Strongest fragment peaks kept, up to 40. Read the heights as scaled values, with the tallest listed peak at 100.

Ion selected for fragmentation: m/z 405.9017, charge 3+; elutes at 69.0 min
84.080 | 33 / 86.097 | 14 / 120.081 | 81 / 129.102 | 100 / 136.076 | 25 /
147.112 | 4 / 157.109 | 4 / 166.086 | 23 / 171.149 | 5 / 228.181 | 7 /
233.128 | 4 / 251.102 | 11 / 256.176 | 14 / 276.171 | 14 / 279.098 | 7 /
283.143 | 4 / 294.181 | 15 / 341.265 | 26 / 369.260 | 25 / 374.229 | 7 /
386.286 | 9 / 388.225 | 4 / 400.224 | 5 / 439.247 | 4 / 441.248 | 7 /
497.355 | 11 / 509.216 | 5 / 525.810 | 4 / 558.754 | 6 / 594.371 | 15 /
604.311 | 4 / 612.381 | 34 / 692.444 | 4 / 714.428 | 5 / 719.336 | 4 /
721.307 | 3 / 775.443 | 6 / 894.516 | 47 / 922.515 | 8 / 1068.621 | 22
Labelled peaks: y1 +F at 166.086, y2 +K at 294.181, y3 +F at 441.248, y4 +Y at 604.311, y5 +D at 719.336, b2 +RV at 256.176, b3 +L at 369.260, b4 +K at 497.355, b5 +D at 612.381, b6 +Y at 775.443, b6++ at 388.225, b7 +F at 922.515, b8++ +K at 525.810, y2-H2O at 276.171, b2-NH3++ at 120.081, b5-H2O at 594.371, a2 at 228.181, a3 at 341.265, a7 at 894.516, precursor-NH3+++ at 400.224, int(DY-CO) at 251.102, int(DY) at 279.098, imm(K-NH3) at 84.080, imm(L/I) at 86.097, imm(Y) at 136.076
Top candidate: RVLKDYFKF, probability 0.99
Modified residues: none
Monoisotopic mass: 1214.6812 Da
Precursor error: +1.7 ppm
Bond coverage: 7 of 8
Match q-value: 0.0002
Protein match: Cysteine--tRNA ligase, cytoplasmic (CARS1, P49589)
Protein positions: 79-87
Organism: Homo sapiens
Observed mass: 1214.683 Da

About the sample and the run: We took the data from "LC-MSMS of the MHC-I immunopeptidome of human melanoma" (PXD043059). The sample analysed here came from Homo sapiens. The sample: extract: MHC class I immunoprecipitated peptides. Note that the peptides were measured with no protease digestion. The instrument used was orbitrap.